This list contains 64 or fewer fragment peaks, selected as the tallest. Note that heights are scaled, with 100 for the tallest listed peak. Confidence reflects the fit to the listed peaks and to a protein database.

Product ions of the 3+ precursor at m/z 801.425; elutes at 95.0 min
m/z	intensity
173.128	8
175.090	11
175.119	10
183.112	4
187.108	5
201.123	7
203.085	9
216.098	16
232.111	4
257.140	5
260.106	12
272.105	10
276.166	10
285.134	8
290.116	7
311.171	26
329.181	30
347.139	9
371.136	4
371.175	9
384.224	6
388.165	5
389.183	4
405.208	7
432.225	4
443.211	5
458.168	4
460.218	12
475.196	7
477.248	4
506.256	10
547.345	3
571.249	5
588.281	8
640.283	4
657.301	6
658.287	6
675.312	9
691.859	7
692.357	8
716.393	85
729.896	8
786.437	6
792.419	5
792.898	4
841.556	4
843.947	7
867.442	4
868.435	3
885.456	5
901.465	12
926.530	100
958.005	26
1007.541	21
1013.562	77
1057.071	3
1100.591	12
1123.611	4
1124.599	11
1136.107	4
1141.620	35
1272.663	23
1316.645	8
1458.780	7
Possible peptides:
#1 MASVVIDDLPKEGEKQDLSSIK (probable, 90%)
Modifications: none | Elemental formula: C103H176N26O37S | Calculated mass: 2401.2410 Da | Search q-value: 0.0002 | From protein: DNA excision repair protein ERCC-6-like (ERCC6L, Q2NKX8) | Taxon: Homo sapiens
Ion assignments: 547.345 [y5]; 1458.780 [y13]; 729.896 [y13++]; 786.437 [y14++]; 843.947 [y15++]; 901.465 [y16++]; 958.005 [y17++]; 1007.541 [y18++]; 1057.071 [y19++]; 1100.591 [y20++]; 1136.107 [y21++]; 203.085 [b2]; 290.116 [b3]; 389.183 [b4]; 272.105 [b3-H2O]; 371.175 [b4-H2O]; 175.090 [a2]
Another precursor seems to contribute: LSQMQSPIPLTETR (2+), giving 175.119 [y1]; 201.123 [b2]; 276.166 [y2]; 329.181 [b3]; 405.208 [y3]; 506.256 [y4]; 588.281 [b5]; 675.312 [b6]; 716.393 [y6]; 885.456 [b8]; 926.530 [y8]; 1013.562 [y9]; 1141.620 [y10]; 1272.663 [y11]

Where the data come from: Organisms in this study: Homo sapiens and Mus musculus. Digestion was done with trypsin. The instrument used was Q Exactive.